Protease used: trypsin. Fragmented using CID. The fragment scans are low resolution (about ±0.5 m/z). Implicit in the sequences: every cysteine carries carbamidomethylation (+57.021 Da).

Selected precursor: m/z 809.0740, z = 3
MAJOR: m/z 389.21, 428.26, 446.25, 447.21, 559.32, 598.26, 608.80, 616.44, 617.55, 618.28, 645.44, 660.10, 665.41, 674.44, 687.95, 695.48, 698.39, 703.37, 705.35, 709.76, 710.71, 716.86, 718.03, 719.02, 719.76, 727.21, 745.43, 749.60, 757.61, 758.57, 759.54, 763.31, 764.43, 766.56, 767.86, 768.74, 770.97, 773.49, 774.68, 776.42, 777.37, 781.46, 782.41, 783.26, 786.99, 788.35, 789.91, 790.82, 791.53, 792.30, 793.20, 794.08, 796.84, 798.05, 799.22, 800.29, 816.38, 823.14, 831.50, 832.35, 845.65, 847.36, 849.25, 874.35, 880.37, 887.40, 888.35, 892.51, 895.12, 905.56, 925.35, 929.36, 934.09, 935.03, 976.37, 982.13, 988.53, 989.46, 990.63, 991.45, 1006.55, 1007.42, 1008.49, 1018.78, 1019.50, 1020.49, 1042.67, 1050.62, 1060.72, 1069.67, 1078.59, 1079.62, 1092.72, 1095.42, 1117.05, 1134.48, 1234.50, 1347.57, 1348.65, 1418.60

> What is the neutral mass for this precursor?
First m/z − 1.00728, then × 3: 2424.200 Da.

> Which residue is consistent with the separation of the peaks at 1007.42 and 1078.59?
For a gap of 71.17, the match is alanine (A), with residue mass 71.04.

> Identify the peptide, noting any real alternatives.
VPNQTYLAMDTLADEFGIGTLR - 99%

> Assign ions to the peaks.
990.63 b18(2+) | 934.09 b17(2+) | 1018.78 b19(2+) | 446.25 y4 | 665.41 b12-H2O(2+) | 616.44 y6 | 763.31 y7 | 709.76 b13(2+) | 1117.05 b21-H2O(2+) | 905.56 b16(2+) | 389.21 y3 | 559.32 y5 | 617.55 y6+i | 703.37 b6 | 1069.67 b20(2+) | 887.40 b8 | 674.44 b12(2+) | 1007.42 y9 | 1078.59 y10 | 1079.62 y10+i | 764.43 y7+i | 428.26 y4-H2O | 1347.57 b12 | 745.43 y7-H2O | 1234.50 b11 | 816.38 b7 | 892.51 y8 | 989.46 y9-H2O | 888.35 b8+i | 1418.60 b13 | 447.21 y4+i | 1348.65 b12+i